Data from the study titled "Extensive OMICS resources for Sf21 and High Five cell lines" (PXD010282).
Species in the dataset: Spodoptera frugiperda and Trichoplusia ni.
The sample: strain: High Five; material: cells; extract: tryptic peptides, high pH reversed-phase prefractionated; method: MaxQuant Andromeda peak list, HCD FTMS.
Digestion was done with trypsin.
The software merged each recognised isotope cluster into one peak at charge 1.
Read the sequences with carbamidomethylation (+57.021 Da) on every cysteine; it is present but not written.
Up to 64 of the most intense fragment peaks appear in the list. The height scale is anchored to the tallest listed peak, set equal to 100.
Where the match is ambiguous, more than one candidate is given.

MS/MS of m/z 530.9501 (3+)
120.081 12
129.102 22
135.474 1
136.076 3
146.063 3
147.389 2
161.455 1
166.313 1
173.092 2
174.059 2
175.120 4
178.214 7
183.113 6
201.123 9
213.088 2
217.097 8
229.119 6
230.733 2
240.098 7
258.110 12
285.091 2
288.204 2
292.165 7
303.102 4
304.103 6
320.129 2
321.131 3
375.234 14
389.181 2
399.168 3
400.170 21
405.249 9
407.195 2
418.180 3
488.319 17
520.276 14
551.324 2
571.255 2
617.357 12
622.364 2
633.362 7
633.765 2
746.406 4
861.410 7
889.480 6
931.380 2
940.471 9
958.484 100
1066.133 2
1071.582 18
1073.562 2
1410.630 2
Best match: LDYKIPDEELSIR [99%]
Formula: C71H115N17O24
Calculated monoisotopic mass: 1589.8301 Da
Precursor error: -1.0 ppm
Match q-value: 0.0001
From protein: DIS3-like exonuclease 2 (LOC113496386, A0A7E5VSR1)
Residues: 499-511
Species: Trichoplusia ni
Order taken from the database: L1-D2, Y3-K4, P6-D7
Peak annotations: 175.120 [y1]; 288.204 [y2]; 375.234 [y3]; 488.319 [y4]; 617.357 [y5]; 746.406 [y6]; 958.484 [y8]; 1071.582 [y9]; 229.119 [b2]; 520.276 [b4]; 633.362 [b5]; 940.471 [y8-H2O]; 201.123 [a2]; 213.088 [int. PD]; 292.165 [int. YK]; 405.249 [int. YKI]; 407.195 [int. DYK]; 136.076 [immonium Y]